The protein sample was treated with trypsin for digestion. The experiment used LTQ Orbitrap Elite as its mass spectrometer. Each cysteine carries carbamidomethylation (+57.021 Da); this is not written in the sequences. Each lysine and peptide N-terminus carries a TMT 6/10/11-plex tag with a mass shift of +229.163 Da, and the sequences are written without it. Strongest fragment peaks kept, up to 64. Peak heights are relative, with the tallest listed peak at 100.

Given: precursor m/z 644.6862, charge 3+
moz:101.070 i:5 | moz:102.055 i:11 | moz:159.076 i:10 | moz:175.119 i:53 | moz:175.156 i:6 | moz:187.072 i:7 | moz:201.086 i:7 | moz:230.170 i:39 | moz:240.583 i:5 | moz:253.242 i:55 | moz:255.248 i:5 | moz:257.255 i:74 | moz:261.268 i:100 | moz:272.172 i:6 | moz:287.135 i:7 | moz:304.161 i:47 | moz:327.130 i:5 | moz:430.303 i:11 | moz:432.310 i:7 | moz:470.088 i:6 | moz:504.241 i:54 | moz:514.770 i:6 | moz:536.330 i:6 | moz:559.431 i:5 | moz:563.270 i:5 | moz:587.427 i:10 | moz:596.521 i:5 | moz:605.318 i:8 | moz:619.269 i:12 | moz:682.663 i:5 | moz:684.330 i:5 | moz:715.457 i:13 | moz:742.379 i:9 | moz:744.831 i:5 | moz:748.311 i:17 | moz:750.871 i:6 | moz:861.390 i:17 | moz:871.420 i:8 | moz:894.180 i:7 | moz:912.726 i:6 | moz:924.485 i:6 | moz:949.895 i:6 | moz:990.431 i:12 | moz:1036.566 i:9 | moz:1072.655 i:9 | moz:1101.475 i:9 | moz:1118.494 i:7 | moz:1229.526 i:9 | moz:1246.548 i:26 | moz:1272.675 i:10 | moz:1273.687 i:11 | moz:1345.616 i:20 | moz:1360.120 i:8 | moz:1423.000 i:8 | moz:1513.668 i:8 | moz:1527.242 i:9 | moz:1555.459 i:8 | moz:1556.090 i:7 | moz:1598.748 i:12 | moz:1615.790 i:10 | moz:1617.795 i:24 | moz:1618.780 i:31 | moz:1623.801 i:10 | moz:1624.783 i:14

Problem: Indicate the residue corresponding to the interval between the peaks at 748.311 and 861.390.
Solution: Observed difference: 113.079. Matching residue: leucine or isoleucine (L/I). Residue mass: 113.084.

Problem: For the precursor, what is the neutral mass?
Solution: Multiplying (m/z − 1.00728) by 3 gives a neutral mass of 1931.037 Da.

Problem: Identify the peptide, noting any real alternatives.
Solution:
1. KVQQELEDAEER	99%

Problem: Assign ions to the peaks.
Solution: 101.070 imm. Q, 102.055 imm. E, 175.119 y1, 230.170 intact tag, 287.135 y2-NH3, 304.161 y2, 504.241 y4, 536.330 b5++, 559.431 a1, 587.427 b1, 619.269 y5, 748.311 y6, 861.390 y7, 990.431 y8, 1101.475 y9-NH3, 1118.494 y9, 1229.526 y10-NH3, 1246.548 y10, 1345.616 y11

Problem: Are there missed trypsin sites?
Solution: Uncut after K1; total 1.

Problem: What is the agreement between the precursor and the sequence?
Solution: Calculation gives m/z 644.6861, hence an error of +0.1 ppm.

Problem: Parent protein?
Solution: Myosin heavy chain (MHC, Q9U0S7), residues 1662 to 1673; it is shared, with other genes numbering 1.